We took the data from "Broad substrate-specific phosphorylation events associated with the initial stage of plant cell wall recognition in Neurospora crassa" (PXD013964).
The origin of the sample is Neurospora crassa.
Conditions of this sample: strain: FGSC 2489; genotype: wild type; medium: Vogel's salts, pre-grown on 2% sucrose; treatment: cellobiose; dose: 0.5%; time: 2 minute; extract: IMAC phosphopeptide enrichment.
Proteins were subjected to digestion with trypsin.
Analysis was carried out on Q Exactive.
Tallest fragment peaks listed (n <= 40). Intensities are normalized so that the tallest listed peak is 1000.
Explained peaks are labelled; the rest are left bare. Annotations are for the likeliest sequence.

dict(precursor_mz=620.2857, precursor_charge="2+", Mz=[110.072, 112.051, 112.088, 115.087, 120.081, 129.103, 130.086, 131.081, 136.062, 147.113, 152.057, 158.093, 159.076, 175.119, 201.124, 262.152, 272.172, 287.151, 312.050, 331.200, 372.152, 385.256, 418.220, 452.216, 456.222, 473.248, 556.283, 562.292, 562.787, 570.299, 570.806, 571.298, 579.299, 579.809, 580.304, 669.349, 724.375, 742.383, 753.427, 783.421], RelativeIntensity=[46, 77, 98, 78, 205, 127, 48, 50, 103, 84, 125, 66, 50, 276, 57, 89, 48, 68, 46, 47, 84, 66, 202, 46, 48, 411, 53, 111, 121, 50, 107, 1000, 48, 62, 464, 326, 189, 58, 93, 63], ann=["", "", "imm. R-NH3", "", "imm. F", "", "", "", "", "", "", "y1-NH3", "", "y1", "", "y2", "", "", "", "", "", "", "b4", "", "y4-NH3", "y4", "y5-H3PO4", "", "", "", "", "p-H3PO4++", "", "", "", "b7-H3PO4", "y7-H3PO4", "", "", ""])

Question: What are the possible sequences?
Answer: GGFRPAT[+79.9663]PNSR 99%

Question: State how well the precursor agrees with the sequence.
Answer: The theoretical value, m/z 620.2851, yields a relative error of +0.9 ppm.

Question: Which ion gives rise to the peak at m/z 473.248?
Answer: Ion: y4. m/z: 473.248. Corresponds to the last 4 residues (PNSR), charge 1+.

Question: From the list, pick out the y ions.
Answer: y1, y2 and y4.

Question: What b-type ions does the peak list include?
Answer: b4.